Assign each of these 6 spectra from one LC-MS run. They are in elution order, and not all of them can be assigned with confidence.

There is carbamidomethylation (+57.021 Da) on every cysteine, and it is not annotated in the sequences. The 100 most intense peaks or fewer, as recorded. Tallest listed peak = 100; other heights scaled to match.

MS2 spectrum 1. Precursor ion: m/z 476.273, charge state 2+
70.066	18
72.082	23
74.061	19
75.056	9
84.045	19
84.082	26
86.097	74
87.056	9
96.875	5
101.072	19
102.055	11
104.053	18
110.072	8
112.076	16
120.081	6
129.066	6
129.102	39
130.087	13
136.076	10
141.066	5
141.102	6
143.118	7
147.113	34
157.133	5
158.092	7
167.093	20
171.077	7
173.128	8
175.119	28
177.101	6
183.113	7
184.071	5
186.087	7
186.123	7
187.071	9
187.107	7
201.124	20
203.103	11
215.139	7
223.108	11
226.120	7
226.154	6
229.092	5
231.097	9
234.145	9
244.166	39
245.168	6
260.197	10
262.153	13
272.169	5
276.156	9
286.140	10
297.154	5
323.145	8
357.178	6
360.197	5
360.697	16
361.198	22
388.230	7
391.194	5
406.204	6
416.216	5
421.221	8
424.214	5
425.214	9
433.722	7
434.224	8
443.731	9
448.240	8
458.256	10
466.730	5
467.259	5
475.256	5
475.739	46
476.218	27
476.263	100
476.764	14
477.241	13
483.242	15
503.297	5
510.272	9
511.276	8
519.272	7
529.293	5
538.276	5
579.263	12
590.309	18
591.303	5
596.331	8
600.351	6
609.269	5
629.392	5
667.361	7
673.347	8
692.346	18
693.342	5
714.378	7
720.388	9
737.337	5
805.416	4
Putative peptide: no confident match

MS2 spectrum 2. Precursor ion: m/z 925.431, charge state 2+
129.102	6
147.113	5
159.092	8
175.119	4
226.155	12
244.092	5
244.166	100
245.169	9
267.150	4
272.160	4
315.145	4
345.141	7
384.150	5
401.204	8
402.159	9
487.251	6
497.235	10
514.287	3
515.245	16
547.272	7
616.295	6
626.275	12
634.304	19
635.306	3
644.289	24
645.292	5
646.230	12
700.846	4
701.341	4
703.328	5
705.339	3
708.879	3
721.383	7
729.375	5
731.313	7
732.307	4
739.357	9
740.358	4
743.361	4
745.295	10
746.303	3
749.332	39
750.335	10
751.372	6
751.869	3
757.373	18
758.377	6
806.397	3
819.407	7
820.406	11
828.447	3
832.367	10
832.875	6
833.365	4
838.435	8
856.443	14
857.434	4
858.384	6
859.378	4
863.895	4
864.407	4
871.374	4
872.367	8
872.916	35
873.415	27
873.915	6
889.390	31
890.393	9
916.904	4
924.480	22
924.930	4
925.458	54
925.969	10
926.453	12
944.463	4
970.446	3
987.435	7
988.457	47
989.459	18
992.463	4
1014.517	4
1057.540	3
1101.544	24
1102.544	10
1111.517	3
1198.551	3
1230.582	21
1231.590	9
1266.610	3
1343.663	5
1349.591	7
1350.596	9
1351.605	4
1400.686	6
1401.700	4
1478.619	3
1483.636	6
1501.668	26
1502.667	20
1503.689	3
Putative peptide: none found

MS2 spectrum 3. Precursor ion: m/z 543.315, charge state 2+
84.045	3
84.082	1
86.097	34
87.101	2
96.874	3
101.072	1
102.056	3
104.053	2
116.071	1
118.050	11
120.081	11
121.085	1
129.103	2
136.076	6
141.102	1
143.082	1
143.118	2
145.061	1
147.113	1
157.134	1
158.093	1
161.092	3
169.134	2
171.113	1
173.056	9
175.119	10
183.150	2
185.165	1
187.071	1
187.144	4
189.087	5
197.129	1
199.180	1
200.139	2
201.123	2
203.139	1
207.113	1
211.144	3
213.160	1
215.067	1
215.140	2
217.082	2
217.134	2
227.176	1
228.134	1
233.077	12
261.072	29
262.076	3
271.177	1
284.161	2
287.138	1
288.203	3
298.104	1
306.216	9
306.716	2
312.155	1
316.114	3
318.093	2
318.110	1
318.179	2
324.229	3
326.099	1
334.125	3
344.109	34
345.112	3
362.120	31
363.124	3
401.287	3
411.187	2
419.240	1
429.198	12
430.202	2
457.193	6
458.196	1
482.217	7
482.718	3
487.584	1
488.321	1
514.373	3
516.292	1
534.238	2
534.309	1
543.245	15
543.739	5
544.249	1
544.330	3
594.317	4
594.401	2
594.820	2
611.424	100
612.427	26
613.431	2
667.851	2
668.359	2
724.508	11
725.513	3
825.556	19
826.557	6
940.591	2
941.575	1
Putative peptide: not identified

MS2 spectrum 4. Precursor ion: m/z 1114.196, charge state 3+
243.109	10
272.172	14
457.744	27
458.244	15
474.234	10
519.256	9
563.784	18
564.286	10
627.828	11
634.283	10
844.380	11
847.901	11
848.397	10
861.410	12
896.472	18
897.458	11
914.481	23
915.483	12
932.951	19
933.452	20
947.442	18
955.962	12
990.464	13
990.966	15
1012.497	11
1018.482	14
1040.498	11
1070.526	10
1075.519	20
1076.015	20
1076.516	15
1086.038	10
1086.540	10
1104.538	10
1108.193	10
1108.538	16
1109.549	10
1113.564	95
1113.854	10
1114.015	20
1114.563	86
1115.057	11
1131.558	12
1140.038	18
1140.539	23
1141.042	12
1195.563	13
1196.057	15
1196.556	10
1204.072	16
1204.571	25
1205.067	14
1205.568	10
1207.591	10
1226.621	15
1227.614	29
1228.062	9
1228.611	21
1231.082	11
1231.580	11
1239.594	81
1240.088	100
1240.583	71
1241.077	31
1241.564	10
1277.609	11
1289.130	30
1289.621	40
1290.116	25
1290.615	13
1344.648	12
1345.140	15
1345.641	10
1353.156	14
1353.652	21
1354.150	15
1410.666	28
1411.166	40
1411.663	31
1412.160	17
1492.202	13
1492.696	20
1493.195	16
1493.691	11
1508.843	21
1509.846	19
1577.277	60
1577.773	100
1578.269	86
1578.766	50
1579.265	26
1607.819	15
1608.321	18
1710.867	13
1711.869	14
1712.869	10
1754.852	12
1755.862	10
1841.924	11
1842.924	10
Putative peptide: unidentified

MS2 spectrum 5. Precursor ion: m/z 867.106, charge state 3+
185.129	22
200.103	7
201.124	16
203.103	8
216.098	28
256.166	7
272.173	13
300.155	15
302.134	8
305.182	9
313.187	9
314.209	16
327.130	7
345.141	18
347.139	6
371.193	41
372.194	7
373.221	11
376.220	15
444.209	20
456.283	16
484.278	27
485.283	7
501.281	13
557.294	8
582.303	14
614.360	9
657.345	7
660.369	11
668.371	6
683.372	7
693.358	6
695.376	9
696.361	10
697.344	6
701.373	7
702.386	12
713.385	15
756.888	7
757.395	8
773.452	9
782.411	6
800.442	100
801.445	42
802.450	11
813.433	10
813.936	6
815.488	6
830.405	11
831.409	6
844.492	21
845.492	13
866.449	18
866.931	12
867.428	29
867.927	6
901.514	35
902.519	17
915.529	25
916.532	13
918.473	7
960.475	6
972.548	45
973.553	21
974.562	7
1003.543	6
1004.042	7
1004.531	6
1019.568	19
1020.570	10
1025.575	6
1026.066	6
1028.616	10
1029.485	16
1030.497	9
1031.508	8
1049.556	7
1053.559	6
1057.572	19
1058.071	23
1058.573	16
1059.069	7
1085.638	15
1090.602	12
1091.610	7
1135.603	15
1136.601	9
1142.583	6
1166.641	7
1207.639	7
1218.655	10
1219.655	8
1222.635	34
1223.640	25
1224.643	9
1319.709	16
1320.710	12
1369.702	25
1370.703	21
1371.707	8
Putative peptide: none found

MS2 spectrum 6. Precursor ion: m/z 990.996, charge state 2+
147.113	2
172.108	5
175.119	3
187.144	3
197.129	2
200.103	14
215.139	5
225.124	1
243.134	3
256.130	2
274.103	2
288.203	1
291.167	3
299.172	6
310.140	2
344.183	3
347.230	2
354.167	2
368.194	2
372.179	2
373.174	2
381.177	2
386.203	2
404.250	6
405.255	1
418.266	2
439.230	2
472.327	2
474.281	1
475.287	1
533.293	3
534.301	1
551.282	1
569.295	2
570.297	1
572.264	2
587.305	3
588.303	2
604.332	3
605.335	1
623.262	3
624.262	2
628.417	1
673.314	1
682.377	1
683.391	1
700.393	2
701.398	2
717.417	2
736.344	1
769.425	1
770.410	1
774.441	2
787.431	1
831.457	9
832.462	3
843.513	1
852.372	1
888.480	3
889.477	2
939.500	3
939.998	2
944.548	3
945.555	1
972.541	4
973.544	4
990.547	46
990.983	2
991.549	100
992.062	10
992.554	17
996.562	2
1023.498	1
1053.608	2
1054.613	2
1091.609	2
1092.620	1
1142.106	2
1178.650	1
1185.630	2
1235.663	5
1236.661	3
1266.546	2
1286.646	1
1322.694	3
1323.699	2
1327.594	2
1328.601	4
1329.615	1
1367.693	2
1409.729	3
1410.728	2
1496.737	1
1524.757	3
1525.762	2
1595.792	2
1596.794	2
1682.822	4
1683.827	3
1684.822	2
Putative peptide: no confident match

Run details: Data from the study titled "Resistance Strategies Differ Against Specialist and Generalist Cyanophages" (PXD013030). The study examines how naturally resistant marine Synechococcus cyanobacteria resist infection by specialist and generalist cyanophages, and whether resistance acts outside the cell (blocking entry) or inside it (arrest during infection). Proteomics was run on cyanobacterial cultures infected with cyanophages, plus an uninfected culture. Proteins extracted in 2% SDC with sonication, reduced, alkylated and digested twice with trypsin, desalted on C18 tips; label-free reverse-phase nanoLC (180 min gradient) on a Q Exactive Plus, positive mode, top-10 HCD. Recorded for this sample: organism: Synechococcus; treatment: cyanophage infection. Digestion was done with trypsin. Peptides were fragmented with HCD.